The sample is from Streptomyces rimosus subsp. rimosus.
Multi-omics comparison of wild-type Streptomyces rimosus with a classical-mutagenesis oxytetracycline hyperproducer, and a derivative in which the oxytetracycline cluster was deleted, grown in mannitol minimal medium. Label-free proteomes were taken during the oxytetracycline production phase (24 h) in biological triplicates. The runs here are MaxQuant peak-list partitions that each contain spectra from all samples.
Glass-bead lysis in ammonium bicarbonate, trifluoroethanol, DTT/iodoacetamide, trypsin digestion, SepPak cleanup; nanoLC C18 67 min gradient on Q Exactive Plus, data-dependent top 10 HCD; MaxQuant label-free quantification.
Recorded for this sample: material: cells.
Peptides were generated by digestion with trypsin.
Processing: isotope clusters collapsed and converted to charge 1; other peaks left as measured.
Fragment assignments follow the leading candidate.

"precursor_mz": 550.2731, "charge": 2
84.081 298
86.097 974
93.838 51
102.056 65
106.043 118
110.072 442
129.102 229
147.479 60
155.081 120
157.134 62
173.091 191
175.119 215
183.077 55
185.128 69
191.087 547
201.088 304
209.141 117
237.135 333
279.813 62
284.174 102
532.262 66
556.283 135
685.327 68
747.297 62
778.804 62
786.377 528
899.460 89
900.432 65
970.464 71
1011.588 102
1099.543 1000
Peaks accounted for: 284.174 -> y_2, 556.283 -> y_5, 685.327 -> y_6, 786.377 -> y_7, 899.460 -> y_8, 201.088 -> b_2, 129.102 -> y_1-H2O, 183.077 -> b_2-H2O, 102.056 -> a_1, 173.091 -> a_2, 1099.543 -> precursor, 157.134 -> AI-CO internal, 185.128 -> AI internal, 84.081 -> imm. K-NH3, 86.097 -> imm. L/I, 110.072 -> imm. H
Possible identities:
1) EAITENGTHK, 0.99
Modified residues: none; Intensity explained: 69%; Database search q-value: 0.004; Source protein: [Butirosin acyl-carrier protein]--L-glutamate ligase (btrJ, A0ABY3Z3J5); Protein positions: 282-291; Organism: Streptomyces rimosus; Order not shown by the fragments: E1-A2, N6-T8, H9-K10